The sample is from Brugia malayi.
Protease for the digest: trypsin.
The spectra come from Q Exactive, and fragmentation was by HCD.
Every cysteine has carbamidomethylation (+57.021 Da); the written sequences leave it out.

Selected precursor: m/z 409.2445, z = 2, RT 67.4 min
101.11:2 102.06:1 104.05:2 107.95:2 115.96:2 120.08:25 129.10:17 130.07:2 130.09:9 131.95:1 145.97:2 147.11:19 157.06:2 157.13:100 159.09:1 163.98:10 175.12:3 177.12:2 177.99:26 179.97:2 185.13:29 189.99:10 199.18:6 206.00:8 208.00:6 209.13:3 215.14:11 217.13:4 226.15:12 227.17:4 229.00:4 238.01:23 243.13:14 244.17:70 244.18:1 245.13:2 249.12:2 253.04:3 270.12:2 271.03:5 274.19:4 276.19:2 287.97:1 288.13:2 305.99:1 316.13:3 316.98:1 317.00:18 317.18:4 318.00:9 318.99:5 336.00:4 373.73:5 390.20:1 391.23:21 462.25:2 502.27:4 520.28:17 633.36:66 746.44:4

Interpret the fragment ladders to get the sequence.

The precursor is at m/z 409.2445, its charge is 2+, and its neutral mass is 816.474 Da.

The y series is read from the C-terminus and starts from water plus a proton (19.018):
y1 147.11: +128.09 = K
y2 244.17: +97.06 = P
y3 391.23: +147.06 = F
y4 520.28: +129.05 = E
y5 633.36: +113.08 = L/I
y6 746.44: +113.08 = L/I
Subtract the last y ion from the whole peptide (MH+): 71.04 = A

Calculated mass 816.475 Da; matched peptide ALLEFPK. The masses do not tell L from I, so that choice is not read from the ladders.

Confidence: near certain
Assignments: 147.11 y1, 244.17 y2, 391.23 y3, 520.28 y4, 633.36 y5, 317.18 y5++, 746.44 y6, 373.73 y6++, 185.13 b2, 129.10 y1-H2O, 130.09 y1-NH3, 226.15 y2-H2O, 502.27 y4-H2O, 157.13 a2, 199.18 LL-CO internal, 215.14 LE-CO internal, 217.13 FP-CO internal, 227.17 LL internal, 243.13 LE internal, 245.13 FP internal, 390.20 LEF internal, 101.11 imm(K), 102.06 imm(E), 120.08 imm(F)